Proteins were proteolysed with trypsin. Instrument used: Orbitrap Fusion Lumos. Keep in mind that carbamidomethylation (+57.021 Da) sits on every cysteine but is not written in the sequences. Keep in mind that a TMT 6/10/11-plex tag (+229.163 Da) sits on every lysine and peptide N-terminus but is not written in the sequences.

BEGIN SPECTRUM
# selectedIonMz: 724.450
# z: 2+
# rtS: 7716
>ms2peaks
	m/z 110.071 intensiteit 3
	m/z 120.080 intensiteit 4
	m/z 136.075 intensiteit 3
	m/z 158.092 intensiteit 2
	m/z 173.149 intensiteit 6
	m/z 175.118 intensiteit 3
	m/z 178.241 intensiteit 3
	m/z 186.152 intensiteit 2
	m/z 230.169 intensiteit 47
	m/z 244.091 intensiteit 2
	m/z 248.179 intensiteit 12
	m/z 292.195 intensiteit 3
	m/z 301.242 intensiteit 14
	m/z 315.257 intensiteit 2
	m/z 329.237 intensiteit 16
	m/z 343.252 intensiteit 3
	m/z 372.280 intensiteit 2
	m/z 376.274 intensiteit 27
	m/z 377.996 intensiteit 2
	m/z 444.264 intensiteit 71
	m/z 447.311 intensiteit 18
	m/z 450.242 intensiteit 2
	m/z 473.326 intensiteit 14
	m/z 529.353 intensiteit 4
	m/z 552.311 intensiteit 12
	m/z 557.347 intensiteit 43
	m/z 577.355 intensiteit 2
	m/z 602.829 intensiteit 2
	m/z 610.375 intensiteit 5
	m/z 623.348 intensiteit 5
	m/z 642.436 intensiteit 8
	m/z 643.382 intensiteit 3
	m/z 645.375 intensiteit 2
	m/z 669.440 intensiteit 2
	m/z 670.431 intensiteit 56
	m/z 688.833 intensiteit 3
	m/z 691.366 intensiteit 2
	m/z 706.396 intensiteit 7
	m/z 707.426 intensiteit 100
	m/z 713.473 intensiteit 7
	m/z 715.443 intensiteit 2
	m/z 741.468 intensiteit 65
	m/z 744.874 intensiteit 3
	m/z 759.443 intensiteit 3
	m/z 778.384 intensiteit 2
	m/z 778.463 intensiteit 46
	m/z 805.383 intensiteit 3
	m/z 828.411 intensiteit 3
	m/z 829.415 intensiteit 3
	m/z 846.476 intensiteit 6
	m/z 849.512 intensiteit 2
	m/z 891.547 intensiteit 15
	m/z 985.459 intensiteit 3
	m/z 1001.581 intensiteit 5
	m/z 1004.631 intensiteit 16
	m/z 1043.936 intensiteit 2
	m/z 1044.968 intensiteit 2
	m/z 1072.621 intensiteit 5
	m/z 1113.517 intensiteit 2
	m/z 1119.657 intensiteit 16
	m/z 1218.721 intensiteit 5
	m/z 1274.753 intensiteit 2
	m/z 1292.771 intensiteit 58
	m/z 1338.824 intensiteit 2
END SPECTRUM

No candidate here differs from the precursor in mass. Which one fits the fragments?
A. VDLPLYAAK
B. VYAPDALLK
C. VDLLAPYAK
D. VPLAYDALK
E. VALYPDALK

C fits best. b and y ions matched in the spectrum: 10 for A, 5 for B, 15 for C, 4 for D and 4 for E.

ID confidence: very high, 99%
Identified fragments:
- 707.426: y4
- 444.264: b2
- 741.468: b5
- 670.431: b4
- 230.169: intact tag
- 778.463: y5
- 557.347: b3
- 376.274: y1
- 447.311: y2
- 329.237: b1
- 1004.631: y7
- 1119.657: y8
- 891.547: y6
- 301.242: a1
- 642.436: a4
- 713.473: a5
- 610.375: y3
- 1001.581: b7
- 1072.621: b8
- 529.353: a3
- 136.075: immonium Y
- 715.443: p-H2O^2